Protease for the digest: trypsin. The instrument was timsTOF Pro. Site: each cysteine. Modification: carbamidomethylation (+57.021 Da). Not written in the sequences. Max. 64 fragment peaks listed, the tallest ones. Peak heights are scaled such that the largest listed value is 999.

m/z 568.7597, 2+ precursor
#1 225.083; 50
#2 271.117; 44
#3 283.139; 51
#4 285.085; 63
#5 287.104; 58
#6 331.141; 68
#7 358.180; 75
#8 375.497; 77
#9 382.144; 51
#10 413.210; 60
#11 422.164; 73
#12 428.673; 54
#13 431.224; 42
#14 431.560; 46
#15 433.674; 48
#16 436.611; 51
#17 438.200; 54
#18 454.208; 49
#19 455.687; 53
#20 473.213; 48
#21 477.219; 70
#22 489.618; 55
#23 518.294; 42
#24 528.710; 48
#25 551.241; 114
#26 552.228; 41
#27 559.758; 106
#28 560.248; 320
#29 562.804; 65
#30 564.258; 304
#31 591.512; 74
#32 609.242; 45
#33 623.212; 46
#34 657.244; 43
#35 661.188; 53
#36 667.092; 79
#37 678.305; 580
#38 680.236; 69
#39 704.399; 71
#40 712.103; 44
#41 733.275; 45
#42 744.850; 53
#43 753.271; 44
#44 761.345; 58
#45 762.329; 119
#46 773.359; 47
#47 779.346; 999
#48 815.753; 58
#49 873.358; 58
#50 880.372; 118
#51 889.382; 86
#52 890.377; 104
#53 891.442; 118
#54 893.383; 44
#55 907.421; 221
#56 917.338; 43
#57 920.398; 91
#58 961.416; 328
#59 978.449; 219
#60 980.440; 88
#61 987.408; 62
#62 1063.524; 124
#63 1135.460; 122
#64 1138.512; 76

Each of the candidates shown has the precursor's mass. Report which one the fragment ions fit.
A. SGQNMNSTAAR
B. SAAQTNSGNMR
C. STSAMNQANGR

B, peptide SAAQTNSGNMR. Matching b and y ions: 0 for A, 7 for B and 0 for C.

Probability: 0.99
Ion assignments: 331.141 y6-NH3++ | 454.208 y8++ | 477.219 y4 | 559.758 precursor-H2O++ | 560.248 precursor-NH3++ | 564.258 y5 | 678.305 y6 | 761.345 y7-H2O | 762.329 y7-NH3 | 779.346 y7 | 889.382 y8-H2O | 890.377 y8-NH3 | 907.421 y8 | 961.416 y9-NH3 | 978.449 y9